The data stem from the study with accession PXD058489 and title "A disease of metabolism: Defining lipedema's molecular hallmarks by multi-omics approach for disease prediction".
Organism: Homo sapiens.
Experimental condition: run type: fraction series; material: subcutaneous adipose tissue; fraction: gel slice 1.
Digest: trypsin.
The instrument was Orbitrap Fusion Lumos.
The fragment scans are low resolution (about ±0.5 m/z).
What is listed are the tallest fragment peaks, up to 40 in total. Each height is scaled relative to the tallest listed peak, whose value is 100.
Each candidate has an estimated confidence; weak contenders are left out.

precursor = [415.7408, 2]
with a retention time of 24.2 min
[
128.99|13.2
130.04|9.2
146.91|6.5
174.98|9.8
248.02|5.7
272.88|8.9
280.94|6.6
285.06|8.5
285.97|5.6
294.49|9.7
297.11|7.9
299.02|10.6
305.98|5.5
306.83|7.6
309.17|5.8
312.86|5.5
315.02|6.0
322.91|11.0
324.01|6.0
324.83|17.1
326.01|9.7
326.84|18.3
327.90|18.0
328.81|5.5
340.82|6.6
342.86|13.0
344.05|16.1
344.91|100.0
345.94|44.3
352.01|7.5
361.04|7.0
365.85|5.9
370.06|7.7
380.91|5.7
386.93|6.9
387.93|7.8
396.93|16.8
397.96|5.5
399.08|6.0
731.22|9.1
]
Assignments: {"y1 +K": 146.91, "y2 +T": 248.02, "y3 +P": 344.91, "y5 2+ +KN": 294.49, "y7 +GS": 731.22, "b7 2+": 342.86, "a2 or y1-H2O": 128.99}
Candidate peptides:
* VGSKNPTK	0.95
Calculated monoisotopic mass: 829.4658 Da; Mass error: +1.5 ppm; Explained intensity: 33%; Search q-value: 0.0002; Protein match: Laminin subunit alpha-4 (LAMA4, Q16363); Residues: 1333-1340; Precursor neutral mass: 829.467 Da